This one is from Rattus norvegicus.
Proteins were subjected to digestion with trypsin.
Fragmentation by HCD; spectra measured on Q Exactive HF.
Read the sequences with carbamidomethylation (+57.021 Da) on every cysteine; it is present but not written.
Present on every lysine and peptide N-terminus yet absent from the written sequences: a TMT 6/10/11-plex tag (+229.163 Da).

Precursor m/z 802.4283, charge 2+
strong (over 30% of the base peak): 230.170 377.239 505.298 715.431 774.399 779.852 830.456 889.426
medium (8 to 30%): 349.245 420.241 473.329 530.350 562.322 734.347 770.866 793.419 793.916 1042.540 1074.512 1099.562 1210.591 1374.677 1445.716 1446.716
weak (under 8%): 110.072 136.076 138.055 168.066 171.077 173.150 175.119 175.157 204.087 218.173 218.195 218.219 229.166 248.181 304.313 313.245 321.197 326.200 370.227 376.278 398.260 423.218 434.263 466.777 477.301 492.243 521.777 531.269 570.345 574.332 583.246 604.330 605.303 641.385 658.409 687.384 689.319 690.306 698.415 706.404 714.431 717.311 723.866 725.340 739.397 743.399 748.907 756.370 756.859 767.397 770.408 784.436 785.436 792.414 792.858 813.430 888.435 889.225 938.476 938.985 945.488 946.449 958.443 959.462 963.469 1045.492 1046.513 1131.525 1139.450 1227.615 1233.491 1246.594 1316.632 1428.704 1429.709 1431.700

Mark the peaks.
376.278	y(1)
473.329	y(2)
530.350	y(3)
658.409	y(4)
715.431	y(5)
830.456	y(6)
945.488	y(7)
1042.540	y(8)
521.777	y(8)++
1099.562	y(9)
1227.615	y(10)
377.239	b(1)
505.298	b(2)
562.322	b(3)
774.399	b(5)
889.426	b(6)
946.449	b(7)
1074.512	b(8)
1131.525	b(9)
641.385	y(4)-NH3
813.430	y(6)-NH3
605.303	y(10)-H2O++
349.245	a(1)
477.301	a(2)
1046.513	a(8)
793.419	p-H2O++
793.916	p-NH3++
230.170	tag ion

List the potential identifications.
FQGPDN[Deamidated]GQGPK (high)

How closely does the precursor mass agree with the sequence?
Compared with the calculated m/z (802.4277), the error amounts to +0.8 ppm.